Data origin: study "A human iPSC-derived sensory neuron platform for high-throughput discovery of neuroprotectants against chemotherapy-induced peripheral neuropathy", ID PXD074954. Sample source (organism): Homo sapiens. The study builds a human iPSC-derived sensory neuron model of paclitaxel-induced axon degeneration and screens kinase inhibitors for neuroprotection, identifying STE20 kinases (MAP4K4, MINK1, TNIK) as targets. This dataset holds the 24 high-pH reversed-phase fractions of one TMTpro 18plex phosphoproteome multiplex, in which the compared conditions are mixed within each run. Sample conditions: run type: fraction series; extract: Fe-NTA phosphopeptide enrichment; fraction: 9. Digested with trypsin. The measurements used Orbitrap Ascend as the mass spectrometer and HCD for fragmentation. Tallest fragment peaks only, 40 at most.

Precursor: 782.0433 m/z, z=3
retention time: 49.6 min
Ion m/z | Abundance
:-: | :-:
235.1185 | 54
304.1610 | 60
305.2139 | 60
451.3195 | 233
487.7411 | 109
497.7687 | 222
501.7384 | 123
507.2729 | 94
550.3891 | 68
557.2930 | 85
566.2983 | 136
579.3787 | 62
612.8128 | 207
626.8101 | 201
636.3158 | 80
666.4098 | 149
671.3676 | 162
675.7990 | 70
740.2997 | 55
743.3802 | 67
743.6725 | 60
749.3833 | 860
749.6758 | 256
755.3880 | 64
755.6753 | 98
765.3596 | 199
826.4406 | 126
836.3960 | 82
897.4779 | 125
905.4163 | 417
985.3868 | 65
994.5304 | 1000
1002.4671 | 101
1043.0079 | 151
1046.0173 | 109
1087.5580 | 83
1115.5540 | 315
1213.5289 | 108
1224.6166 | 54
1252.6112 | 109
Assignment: [TMTpro]-SDEEAS[Phospho]PLHPAC[Carbamidomethyl]SQK[TMTpro]
Probability: 99%
PTMs: a TMTpro tag on the N-terminus, phosphorylation on S6, carbamidomethylation on C12 and a TMTpro tag on K15
Formula: C83[13C]14H157N22[15N]4O36PS
Theoretical neutral mass: 2343.1063 Da
Precursor error: +0.7 ppm
Organism: Homo sapiens
Order not shown by the fragments: S1-D2, P7-L8
Identified fragments: y6 = 994.5304 | prec-H3PO4+++ = 749.3833 | b6-H3PO4 = 905.4163 | b8-H3PO4 = 1115.5540 | y1 = 451.3195 | y6++ = 497.7687 | b9-H3PO4++ = 626.8101 | b4 = 765.3596 | y9++ = 671.3676 | y3 = 666.4098 | y7++ = 566.2983 | y4 = 826.4406 | y5 = 897.4779 | b9-H3PO4 = 1252.6112 | b8 = 1213.5289 | b7-H3PO4 = 1002.4671 | b2 = 507.2729 | y7-H2O++ = 557.2930 | b5 = 836.3960 | b3 = 636.3158 | b9++ = 675.7990 | b6-H2O = 985.3868 | y2 = 579.3787 | tag ion = 305.2139 | int(HP) = 235.1185